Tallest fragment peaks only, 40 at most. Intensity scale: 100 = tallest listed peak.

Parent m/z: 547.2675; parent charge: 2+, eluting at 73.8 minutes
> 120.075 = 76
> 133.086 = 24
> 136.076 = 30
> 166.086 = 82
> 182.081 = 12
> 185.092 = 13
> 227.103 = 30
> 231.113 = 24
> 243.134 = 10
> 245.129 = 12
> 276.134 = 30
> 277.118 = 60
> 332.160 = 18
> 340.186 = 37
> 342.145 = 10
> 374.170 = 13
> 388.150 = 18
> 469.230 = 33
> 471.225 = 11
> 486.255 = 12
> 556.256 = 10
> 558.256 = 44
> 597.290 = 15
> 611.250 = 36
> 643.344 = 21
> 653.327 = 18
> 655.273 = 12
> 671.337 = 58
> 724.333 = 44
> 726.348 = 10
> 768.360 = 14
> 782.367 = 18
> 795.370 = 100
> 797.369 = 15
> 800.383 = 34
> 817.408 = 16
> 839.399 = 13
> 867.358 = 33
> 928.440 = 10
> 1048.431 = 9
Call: SPFPELEQF (confident)
Modified residues: none
Formula: C52H72N10O16
Intensity explained: 47%
Bonds covered: 6 of 8
From protein: FAD synthase (FLAD1, Q8NFF5)
Location: 440-448
Precursor neutral mass: 1092.520 Da
Residues the ladder does not order: S1-P2, P4-E5
Marked peaks:
> 120.075 = 76 = ?
> 133.086 = 24 = ?
> 136.076 = 30 = ?
> 166.086 = 82 = y1
> 182.081 = 12 = ?
> 185.092 = 13 = b2
> 227.103 = 30 = ?
> 231.113 = 24 = ?
> 243.134 = 10 = ?
> 245.129 = 12 = ?
> 276.134 = 30 = y2-H2O
> 277.118 = 60 = y2-NH3
> 332.160 = 18 = b3
> 340.186 = 37 = PEL internal
> 342.145 = 10 = ?
> 374.170 = 13 = FPE internal
> 388.150 = 18 = ?
> 469.230 = 33 = PELE internal
> 471.225 = 11 = PFPE internal
> 486.255 = 12 = ?
> 556.256 = 10 = ?
> 558.256 = 44 = b5
> 597.290 = 15 = PELEQ internal
> 611.250 = 36 = ?
> 643.344 = 21 = a6
> 653.327 = 18 = b6-H2O
> 655.273 = 12 = ?
> 671.337 = 58 = b6
> 724.333 = 44 = ?
> 726.348 = 10 = ?
> 768.360 = 14 = ?
> 782.367 = 18 = b7-H2O
> 795.370 = 100 = ?
> 797.369 = 15 = ?
> 800.383 = 34 = b7
> 817.408 = 16 = ?
> 839.399 = 13 = ?
> 867.358 = 33 = ?
> 928.440 = 10 = b8
> 1048.431 = 9 = ?

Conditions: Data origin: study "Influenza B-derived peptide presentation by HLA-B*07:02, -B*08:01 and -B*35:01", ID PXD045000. Organism: Homo sapiens. Sample conditions: strain: C1R.B*35:01; material: B-lymphoblastoid cells; genotype: transfected with HLA-B*35:01; treatment: uninfected; extract: HLA class I peptides immunopurified with W6/32 antibody; fraction: pool 2. No protease digestion was performed before the peptides were measured. Mass spectrometer: Q Exactive.